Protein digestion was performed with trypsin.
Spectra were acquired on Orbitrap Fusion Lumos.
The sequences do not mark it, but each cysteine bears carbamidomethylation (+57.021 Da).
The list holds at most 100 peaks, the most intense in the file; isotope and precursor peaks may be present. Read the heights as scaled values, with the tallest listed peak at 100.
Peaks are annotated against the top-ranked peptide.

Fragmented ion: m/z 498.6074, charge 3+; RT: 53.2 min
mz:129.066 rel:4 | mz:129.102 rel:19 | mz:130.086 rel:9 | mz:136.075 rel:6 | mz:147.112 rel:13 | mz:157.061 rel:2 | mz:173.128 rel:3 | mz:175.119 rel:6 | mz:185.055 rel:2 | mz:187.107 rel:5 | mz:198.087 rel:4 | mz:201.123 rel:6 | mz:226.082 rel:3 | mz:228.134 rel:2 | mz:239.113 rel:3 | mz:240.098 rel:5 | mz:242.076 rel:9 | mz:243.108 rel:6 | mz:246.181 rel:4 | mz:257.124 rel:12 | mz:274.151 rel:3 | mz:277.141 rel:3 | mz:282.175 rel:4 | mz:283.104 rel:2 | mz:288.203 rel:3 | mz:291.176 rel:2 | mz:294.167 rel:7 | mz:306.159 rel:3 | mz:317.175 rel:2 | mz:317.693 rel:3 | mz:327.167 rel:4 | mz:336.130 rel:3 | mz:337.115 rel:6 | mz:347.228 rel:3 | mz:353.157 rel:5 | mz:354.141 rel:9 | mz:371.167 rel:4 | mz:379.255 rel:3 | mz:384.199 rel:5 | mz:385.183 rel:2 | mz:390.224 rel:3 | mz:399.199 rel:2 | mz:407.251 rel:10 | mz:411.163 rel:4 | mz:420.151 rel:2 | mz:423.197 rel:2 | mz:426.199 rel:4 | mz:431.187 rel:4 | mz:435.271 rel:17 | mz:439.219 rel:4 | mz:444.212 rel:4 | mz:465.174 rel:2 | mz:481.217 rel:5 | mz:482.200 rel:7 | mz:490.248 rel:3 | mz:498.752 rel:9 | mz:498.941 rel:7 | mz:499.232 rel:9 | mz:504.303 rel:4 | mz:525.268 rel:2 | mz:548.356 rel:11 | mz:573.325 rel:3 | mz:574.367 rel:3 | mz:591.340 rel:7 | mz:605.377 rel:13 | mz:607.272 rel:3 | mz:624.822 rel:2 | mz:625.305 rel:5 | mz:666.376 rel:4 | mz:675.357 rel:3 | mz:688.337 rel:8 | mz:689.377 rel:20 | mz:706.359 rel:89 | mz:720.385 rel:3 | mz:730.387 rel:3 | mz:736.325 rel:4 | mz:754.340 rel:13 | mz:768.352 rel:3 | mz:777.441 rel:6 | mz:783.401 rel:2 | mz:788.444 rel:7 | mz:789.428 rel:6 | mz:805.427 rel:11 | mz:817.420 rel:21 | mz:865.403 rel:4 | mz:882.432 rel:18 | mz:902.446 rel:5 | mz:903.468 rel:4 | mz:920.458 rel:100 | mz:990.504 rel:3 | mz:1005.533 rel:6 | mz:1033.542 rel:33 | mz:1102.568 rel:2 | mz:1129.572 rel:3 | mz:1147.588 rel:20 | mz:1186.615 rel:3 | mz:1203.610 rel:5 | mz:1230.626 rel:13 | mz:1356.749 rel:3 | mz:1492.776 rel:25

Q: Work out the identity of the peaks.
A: 129.102 [y1-H2O], 130.086 [y1-NH3], 147.112 [y1], 173.128 [internal-TV-CO], 201.123 [internal-TV], 228.134 [internal-LN], 246.181 [y2], 277.141 [b2-NH3], 294.167 [b2], 347.228 [y3], 379.255 [a3], 390.224 [b3-NH3], 407.251 [b3], 504.303 [b4], 573.325 [b5-H2O], 591.340 [b5], 624.822 [b11++], 689.377 [y6], 706.359 [b6], 788.444 [y7], 805.427 [b7], 902.446 [b8-H2O], 903.468 [y8], 920.458 [b8], 990.504 [y9], 1033.542 [b9], 1129.572 [b10-H2O], 1147.588 [b10], 1230.626 [b11-H2O], 1356.749 [y12]

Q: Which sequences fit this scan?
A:
- HRLPSDVDLNTVK, probability 99%

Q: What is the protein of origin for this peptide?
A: SHSP domain-containing protein (g.19462, A0A1B6F6S9, Cuerna arida), residues 93 to 105.